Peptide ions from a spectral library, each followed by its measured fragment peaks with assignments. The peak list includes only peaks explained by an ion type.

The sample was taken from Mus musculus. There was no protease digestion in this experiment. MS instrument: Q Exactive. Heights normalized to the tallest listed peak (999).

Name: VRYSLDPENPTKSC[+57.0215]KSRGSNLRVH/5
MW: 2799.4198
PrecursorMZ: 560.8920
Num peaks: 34
102.056 20 immonium E
110.072 35 immonium H
136.076 26 immonium Y
171.113 16 int PT-CO
173.129 54 int SL-CO
199.108 48 int PT
201.123 13 int SL
212.103 13 int NP
227.102 59 int PE
239.150 21 b2-NH3
256.177 18 b2
341.145 36 int PEN
488.260 11 b4-H2O
506.272 106 b4
591.361 46 a5
614.323 27 y16 3+
619.357 100 b5
689.689 28 y18 3+
716.372 26 b6-H2O
725.410 13 y6
734.383 472 b6
831.435 34 b7
920.972 11 y16 2+
960.477 48 b8
1400.719 150 b12
1528.814 82 y13
1629.861 89 y14
1726.917 759 y15
1823.923 243 y16-NH3
1840.953 410 y16
1951.988 145 y17-H2O
1969.987 113 y17
2049.033 117 y18-H2O
2067.052 999 y18
Estimated probability: 99%

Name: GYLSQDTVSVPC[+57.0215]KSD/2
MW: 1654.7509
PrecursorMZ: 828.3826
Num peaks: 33
101.070 25 immonium Q
133.042 15 immonium C(cam)
136.076 52 immonium Y
193.097 108 a2
201.123 35 int LS
216.097 22 int SQ
221.092 138 b2
230.095 31 int PC[+57.0215]-CO
258.089 136 int PC[+57.0215]
289.130 43 int C[+57.0215]K
331.124 29 int SQD
334.175 65 b3
349.171 140 y3
386.184 213 int PC[+57.0215]K
403.196 18 b4-H2O
421.208 36 b4
432.170 18 int SQDT
444.208 37 int LSQD
473.217 93 int PC[+57.0215]KS
509.200 57 y4
588.243 42 y5-H2O
606.254 999 y5
664.293 16 b6
705.321 76 y6
792.354 105 y7
846.400 37 b8-H2O
864.411 29 b8
891.424 34 y8
933.434 37 b9-H2O
992.470 46 y9
1032.493 29 b10-H2O
1107.490 68 y10
1322.591 118 y12
Estimated probability: 99%

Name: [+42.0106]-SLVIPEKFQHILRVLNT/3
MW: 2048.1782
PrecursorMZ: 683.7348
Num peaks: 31
102.055 50 a1
110.071 90 immonium H
120.081 203 immonium F
185.164 118 int LV-CO
199.107 62 int PE-CO
213.159 79 int LV
215.139 31 a2
216.097 32 y2-H2O
225.122 466 b2-H2O
227.102 95 int PE
243.133 469 b2
314.206 175 a3
342.201 661 b3
355.197 85 int PEK
455.284 42 b4
502.264 58 int PEKF
602.361 78 y5
630.321 58 int PEKFQ
715.446 177 y6
788.953 34 y13-H2O 2+
828.532 96 y7
965.585 235 y8
1093.642 63 y9
1240.714 138 y10
1351.781 35 y11-NH3
1368.807 215 y11
1497.846 105 y12
1577.885 318 y13-NH3
1594.904 227 y13
1707.981 999 y14
1807.058 198 y15
Estimated probability: 99%